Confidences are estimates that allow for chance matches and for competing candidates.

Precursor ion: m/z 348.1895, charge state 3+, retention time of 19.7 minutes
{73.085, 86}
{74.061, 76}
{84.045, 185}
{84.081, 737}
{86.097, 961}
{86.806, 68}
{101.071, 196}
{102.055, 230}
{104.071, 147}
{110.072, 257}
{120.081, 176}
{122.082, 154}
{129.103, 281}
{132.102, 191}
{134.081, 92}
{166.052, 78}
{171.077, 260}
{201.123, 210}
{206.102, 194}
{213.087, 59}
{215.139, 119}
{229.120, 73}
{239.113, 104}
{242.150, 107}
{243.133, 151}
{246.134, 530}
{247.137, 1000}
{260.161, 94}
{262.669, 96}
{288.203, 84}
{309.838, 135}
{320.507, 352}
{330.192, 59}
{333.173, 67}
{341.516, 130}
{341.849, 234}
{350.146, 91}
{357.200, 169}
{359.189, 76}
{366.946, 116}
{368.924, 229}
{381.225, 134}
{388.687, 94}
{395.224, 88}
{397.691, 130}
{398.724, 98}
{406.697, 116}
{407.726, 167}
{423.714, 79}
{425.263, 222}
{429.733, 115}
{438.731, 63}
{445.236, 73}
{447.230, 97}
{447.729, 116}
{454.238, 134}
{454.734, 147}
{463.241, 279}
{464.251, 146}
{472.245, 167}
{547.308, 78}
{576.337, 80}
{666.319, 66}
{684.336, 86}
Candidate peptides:
1) VETHTSKQL (very high, 99%)
Mods: none
Theoretical neutral mass: 1041.5455 Da
Error: +1.1 ppm
Backbone bonds with an ion: 6 of 8
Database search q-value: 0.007
Observed mass: 1041.547 Da
Order not fixed by the main ion series: T5-K7
Fragment ions: [(74.061, "T immonium"), (84.045, "E-18 immonium"), (84.081, "K-17 immonium"), (86.097, "L/I immonium"), (101.071, "Q immonium"), (102.055, "E immonium"), (110.072, "H immonium"), (132.102, "y1"), (201.123, "a2"), (229.120, "b2"), (242.150, "y2-18"), (243.133, "y2-17"), (260.161, "y2"), (357.200, "y6^2+"), (398.724, "y7-18^2+"), (407.726, "y7^2+"), (447.230, "b8-18^2+"), (454.238, "HTSK internal"), (463.241, "y8-18^2+"), (472.245, "y8^2+"), (576.337, "y5")]

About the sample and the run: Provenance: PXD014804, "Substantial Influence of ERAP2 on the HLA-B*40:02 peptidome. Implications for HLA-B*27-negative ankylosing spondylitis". The biological material was derived from Homo sapiens. Sample conditions: strain: HMy2.C1R transfected with HLA-B*40:02; material: B lymphoblastoid cells; extract: HLA class I-bound peptides (W6/32 immunoaffinity, acid elution). No enzymatic digestion preceded the measurement of these peptides. Note that the data were acquired on Q Exactive with HCD fragmentation.